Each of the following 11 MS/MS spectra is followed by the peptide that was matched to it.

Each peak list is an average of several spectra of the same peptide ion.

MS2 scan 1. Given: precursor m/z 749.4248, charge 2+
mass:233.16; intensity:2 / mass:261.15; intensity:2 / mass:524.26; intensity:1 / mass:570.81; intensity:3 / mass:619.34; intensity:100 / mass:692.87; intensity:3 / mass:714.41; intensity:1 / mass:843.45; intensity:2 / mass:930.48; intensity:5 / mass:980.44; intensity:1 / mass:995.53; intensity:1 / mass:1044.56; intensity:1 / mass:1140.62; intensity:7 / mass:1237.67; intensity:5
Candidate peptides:
#1 IFPPLSEGQQIIR: 99%
Share of listed intensity explained: 97%
Bond coverage: 6 of 12
Labelled peaks: 233.16 is a2, 261.15 is b2, 524.26 is int PPLSE, 570.81 is y10(2+), 619.34 is y11(2+), 692.87 is y12(2+), 714.41 is y6, 843.45 is y7, 930.48 is y8, 1140.62 is y10, 1237.67 is y11

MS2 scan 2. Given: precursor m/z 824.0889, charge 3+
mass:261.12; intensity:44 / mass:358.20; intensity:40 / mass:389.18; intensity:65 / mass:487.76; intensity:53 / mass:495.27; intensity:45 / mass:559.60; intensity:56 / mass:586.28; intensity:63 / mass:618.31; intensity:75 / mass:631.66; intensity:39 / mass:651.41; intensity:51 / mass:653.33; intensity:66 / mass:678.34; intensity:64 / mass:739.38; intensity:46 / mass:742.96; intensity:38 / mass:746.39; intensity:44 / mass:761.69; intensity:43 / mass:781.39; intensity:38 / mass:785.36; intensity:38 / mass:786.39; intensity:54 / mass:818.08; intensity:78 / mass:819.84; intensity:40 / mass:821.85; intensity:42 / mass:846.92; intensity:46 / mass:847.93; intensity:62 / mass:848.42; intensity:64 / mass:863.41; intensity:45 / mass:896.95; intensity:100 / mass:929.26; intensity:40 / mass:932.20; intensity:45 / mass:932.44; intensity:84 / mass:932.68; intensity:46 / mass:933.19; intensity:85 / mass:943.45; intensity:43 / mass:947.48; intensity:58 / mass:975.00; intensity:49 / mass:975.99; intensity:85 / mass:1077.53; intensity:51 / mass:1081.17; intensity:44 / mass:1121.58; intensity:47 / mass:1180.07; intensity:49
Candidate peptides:
#1 IGFGFGVVC[Carbamidomethyl]QVANFYC[Carbamidomethyl]HILLR: 90%
Share of listed intensity explained: 26%
Bond coverage: 7 of 20
Labelled peaks: 487.76 is y7(2+), 618.31 is y9(2+), 651.41 is y5, 678.34 is b7, 786.39 is y20(3+), 818.08 is precursor-H2O(3+), 896.95 is y14(2+), 975.00 is y16(2+), 1121.58 is y8

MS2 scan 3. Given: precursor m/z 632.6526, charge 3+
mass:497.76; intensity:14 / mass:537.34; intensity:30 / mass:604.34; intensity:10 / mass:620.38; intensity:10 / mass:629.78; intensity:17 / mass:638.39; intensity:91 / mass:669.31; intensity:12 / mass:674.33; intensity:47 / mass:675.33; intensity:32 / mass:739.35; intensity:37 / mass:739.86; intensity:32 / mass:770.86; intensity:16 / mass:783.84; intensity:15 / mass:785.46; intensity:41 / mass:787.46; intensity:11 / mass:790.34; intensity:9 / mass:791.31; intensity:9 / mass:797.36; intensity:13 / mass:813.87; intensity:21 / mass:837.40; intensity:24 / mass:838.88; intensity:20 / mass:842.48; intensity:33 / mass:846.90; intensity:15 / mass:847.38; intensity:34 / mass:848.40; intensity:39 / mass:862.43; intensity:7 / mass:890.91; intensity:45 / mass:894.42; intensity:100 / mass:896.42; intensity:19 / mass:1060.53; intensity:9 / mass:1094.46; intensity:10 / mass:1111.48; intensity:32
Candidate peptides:
#1 IRPGLTFGC[Carbamidomethyl]GYDQQVGK: 99%
Share of listed intensity explained: 62%
Bond coverage: 11 of 16
Labelled peaks: 537.34 is b5, 620.38 is b6-H2O, 629.78 is y11(2+), 638.39 is b6, 669.31 is b12(2+), 674.33 is y6, 675.33 is y6 M+1, 785.46 is b7, 797.36 is b14(2+), 813.87 is y15(2+), 837.40 is y7, 842.48 is b8, 846.90 is b15(2+), 894.42 is y8, 1094.46 is y10-NH3, 1111.48 is y10

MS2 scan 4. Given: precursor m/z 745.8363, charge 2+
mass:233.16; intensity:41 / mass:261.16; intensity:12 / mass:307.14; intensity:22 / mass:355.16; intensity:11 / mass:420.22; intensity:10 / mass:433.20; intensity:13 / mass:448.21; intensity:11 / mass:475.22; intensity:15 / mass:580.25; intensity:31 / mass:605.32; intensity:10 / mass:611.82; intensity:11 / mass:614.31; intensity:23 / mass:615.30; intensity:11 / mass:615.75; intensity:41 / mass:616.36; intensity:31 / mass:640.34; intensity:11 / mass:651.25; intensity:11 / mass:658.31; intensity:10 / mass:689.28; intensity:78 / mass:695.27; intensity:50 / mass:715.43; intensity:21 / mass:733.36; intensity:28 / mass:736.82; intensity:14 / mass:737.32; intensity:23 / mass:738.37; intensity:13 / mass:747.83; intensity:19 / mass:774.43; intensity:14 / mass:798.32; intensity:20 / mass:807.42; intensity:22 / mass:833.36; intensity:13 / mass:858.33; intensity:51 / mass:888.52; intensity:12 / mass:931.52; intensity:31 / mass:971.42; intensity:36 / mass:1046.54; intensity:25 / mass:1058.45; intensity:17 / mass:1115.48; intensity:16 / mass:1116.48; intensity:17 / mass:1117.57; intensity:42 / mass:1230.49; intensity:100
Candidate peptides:
#1 LFN[Deamidated]GSLYDC[Carbamidomethyl]IC[Carbamidomethyl]K: 99%
Share of listed intensity explained: 59%
Bond coverage: 10 of 11
Labelled peaks: 233.16 is a2, 261.16 is b2, 307.14 is y2, 420.22 is y3, 433.20 is b4, 580.25 is y4, 615.30 is b6-H2O, 615.75 is y10(2+), 689.28 is y11(2+), 695.27 is y5, 736.82 is precursor-H2O(2+), 737.32 is precursor-NH3(2+), 858.33 is y6, 971.42 is y7, 1058.45 is y8, 1115.48 is y9, 1116.48 is y9 M+1, 1230.49 is y10

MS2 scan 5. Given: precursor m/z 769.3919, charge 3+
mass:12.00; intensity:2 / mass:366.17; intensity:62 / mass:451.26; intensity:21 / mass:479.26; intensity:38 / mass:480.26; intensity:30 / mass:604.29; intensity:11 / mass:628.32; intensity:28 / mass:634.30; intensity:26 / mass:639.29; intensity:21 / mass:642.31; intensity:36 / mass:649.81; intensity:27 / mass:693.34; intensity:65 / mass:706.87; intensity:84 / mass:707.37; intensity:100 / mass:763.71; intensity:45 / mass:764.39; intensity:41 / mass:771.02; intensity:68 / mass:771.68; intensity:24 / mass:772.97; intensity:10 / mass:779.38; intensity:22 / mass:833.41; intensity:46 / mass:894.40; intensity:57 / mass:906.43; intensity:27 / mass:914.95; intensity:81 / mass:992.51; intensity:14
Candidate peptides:
#1 LDHIYHDPHAVPSAPRPPMR: 90%
Share of listed intensity explained: 61%
Bond coverage: 7 of 19
Labelled peaks: 366.17 is b3, 451.26 is a4, 479.26 is b4, 642.31 is b5, 649.81 is b11(2+), 693.34 is y18(3+), 706.87 is y13(2+), 707.37 is y13(2+) M+1, 763.71 is precursor-NH3(3+), 764.39 is y14(2+), 779.38 is b6, 894.40 is b7

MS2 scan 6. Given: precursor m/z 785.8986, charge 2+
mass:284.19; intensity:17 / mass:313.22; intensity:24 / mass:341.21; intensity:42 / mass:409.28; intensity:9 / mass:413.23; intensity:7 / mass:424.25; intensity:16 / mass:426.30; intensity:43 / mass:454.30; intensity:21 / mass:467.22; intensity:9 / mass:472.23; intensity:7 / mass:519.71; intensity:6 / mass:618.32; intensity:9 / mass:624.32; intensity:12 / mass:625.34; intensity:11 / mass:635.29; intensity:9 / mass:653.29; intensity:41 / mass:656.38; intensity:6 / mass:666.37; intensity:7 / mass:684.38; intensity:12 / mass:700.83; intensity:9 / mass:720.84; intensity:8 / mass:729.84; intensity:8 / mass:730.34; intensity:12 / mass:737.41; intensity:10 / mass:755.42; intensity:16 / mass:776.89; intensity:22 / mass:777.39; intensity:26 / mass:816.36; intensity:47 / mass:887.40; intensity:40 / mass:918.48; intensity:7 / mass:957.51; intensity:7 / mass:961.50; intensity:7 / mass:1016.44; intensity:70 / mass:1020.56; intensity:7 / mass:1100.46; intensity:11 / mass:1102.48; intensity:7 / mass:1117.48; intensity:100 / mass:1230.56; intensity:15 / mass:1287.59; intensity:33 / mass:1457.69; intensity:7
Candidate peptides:
#1 IGLGITEAYWEYR: 99%
Share of listed intensity explained: 84%
Bond coverage: 10 of 12
Labelled peaks: 284.19 is b3, 313.22 is a4, 341.21 is b4, 426.30 is a5, 454.30 is b5, 467.22 is y3, 635.29 is y4-H2O, 653.29 is y4, 656.38 is a7, 666.37 is b7-H2O, 684.38 is b7, 700.83 is y11(2+), 720.84 is y12-NH3(2+), 737.41 is b8-H2O, 755.42 is b8, 776.89 is precursor-H2O(2+), 777.39 is precursor-NH3(2+), 816.36 is y5, 887.40 is y6, 918.48 is b9, 1016.44 is y7, 1100.46 is y8-NH3, 1117.48 is y8, 1230.56 is y9, 1287.59 is y10, 1457.69 is y12

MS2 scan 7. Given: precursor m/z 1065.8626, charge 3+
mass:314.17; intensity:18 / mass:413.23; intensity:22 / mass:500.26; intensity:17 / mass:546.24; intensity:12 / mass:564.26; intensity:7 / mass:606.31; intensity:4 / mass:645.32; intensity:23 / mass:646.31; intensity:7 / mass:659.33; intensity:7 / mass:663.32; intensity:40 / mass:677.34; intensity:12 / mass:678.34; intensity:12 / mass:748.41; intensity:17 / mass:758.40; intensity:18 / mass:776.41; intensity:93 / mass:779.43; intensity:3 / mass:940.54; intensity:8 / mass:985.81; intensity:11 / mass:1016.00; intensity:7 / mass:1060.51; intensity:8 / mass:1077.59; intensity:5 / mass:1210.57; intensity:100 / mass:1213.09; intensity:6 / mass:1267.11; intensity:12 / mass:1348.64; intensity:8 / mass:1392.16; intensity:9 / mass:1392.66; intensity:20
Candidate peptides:
#1 LEAVSYIPEYSSADDTTYIHPEILELAR: 90%
Share of listed intensity explained: 84%
Bond coverage: 8 of 27
Source protein: Alpha-copaene synthase (TPS8, Q29VN3)
Labelled peaks: 314.17 is b3, 413.23 is b4, 500.26 is b5, 645.32 is b6-H2O, 646.31 is b6-H2O M+1, 663.32 is b6, 748.41 is a7, 758.40 is b7-H2O, 776.41 is b7, 940.54 is y8, 1016.00 is y18(2+), 1077.59 is y9, 1210.57 is y21(2+), 1267.11 is y22(2+), 1348.64 is y23(2+), 1392.16 is y24(2+), 1392.66 is b13-H2O

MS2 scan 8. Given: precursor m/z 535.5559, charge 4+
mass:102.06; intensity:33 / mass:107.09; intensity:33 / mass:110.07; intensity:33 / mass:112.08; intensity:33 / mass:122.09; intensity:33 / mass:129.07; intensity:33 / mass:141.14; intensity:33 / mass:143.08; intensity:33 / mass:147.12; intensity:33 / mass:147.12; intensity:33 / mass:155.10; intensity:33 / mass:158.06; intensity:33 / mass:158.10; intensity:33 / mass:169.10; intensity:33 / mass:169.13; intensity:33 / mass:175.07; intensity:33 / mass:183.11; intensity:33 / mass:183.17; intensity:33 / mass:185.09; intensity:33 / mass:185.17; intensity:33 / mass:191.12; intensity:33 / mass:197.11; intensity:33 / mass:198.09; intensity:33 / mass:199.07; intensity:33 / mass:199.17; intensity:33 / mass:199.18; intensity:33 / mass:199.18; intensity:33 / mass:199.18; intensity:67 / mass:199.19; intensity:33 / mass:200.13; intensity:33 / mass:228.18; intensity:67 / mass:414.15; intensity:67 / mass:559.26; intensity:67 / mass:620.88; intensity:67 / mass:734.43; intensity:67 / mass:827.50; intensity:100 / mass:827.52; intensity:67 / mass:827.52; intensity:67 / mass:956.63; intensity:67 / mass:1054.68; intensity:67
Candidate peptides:
#1 IINSDEVQSVVKPLNKEVK: 90%
Share of listed intensity explained: 25%
Bond coverage: 5 of 18
Labelled peaks: 147.12 is y1, 199.18 is a2, 228.18 is y2-H2O, 620.88 is y11(2+), 734.43 is y13(2+), 827.50 is y7, 1054.68 is y9

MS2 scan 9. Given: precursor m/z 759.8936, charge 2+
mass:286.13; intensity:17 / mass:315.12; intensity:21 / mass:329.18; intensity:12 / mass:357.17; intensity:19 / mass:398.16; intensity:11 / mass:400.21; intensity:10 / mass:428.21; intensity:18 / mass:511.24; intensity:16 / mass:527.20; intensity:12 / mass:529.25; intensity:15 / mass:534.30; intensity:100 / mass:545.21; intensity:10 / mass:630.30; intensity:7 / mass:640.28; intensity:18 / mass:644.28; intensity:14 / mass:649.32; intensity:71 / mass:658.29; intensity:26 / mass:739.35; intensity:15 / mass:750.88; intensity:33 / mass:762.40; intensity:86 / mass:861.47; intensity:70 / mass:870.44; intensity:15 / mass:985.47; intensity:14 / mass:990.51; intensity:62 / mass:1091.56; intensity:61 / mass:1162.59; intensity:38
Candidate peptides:
#1 IDGAATEVLDPYVR: 99%
Share of listed intensity explained: 94%
Bond coverage: 8 of 13
Labelled peaks: 286.13 is b3, 315.12 is int DGAA, 329.18 is a4, 357.17 is b4, 400.21 is a5, 428.21 is b5, 511.24 is b6-H2O, 529.25 is b6, 534.30 is y4, 630.30 is a7, 640.28 is b7-H2O, 649.32 is y5, 658.29 is b7, 739.35 is b8-H2O, 750.88 is precursor-H2O(2+), 762.40 is y6, 861.47 is y7, 870.44 is b9, 985.47 is b10, 990.51 is y8, 1091.56 is y9, 1162.59 is y10

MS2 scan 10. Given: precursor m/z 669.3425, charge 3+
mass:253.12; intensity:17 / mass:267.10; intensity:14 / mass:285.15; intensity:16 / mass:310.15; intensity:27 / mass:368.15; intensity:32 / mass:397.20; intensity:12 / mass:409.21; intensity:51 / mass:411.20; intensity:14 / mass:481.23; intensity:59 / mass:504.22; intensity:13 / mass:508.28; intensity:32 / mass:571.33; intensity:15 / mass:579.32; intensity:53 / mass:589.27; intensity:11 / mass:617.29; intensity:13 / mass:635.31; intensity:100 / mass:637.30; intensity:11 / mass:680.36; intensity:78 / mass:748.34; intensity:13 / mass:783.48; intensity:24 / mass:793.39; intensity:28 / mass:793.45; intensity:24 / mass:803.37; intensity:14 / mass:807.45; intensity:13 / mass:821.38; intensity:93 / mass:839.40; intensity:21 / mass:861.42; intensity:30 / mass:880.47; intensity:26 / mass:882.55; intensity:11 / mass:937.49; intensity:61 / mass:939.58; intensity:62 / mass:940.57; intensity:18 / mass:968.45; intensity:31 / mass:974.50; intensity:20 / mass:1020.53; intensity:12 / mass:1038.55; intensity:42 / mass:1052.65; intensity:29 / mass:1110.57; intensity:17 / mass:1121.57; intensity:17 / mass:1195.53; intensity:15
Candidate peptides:
#1 HETLPGWFTGSLTAVVGPH: 99%
Share of listed intensity explained: 71%
Bond coverage: 15 of 18
Labelled peaks: 253.12 is y2, 267.10 is b2, 310.15 is y3, 368.15 is b3, 409.21 is y4, 411.20 is b7(2+), 481.23 is b4, 508.28 is y5, 579.32 is y6, 589.27 is int PGWFT, 617.29 is b6-H2O, 635.31 is b6, 680.36 is y7, 793.39 is a7, 793.45 is y8, 803.37 is b7-H2O, 821.38 is b7, 880.47 is y9, 937.49 is y10, 968.45 is b8, 1020.53 is y11-H2O, 1038.55 is y11, 1195.53 is b11-H2O

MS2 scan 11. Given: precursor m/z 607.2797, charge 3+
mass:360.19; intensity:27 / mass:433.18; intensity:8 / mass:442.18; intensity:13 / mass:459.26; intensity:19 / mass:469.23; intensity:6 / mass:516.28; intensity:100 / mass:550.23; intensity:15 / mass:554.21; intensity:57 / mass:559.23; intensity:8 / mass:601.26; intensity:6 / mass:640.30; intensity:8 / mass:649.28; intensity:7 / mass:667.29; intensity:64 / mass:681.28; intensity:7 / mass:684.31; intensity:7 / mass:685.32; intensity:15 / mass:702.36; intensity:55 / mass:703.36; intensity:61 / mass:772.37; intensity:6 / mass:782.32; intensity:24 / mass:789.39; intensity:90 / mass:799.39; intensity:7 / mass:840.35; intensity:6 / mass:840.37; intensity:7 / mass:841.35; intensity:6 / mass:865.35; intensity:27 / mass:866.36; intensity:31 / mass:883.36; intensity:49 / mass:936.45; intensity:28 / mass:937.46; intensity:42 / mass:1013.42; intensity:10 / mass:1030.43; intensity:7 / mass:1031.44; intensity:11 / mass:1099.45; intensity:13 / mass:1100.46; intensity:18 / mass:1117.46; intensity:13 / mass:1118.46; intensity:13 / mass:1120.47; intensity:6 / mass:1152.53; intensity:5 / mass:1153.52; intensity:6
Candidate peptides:
#1 HETADIN[Deamidated]TFSWGVAN[Deamidated]R: 90%
Share of listed intensity explained: 37%
Bond coverage: 6 of 15
Labelled peaks: 433.18 is b8-H2O(2+), 442.18 is b8(2+), 469.23 is y8(2+), 550.23 is b10-H2O(2+), 554.21 is b5, 559.23 is b10(2+), 601.26 is precursor-H2O(3+), 649.28 is b6-H2O, 667.29 is b6, 782.32 is b7, 865.35 is b8-H2O, 883.36 is b8, 1030.43 is b9, 1099.45 is b10-H2O, 1117.46 is b10, 1118.46 is b10 M+1, 1153.52 is y10

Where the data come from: Organism: Zea mays. Fragmentation technique: CID.